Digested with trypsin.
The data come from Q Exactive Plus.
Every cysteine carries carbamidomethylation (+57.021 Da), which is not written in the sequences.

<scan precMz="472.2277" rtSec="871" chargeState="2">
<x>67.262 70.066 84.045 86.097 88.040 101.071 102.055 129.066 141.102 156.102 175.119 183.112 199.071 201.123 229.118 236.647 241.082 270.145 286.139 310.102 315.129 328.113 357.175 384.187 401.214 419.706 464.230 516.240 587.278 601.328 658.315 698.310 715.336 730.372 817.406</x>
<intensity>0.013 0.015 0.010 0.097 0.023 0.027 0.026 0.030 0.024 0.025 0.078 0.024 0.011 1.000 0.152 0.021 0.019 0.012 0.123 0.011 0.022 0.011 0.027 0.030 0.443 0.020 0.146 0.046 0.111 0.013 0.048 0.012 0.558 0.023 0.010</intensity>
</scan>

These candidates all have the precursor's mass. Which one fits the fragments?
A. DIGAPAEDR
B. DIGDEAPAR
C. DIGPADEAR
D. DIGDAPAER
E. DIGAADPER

Option E: DIGAADPER. Compare the matched b and y ions: 7 for A, 6 for B, 6 for C, 5 for D and 9 for E.

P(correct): 99%
Ion assignments: imm. P 70.066, imm. E-H2O 84.045, imm. L/I 86.097, a1 88.040, internal GA-CO 101.071, imm. E 102.055, internal GA 129.066, y1 175.119, a2 201.123, b2 229.118, b3 286.139, internal GAAD 315.129, b4 357.175, y3-NH3 384.187, y3 401.214, y4 516.240, y5 587.278, y6 658.315, y7-NH3 698.310, y7 715.336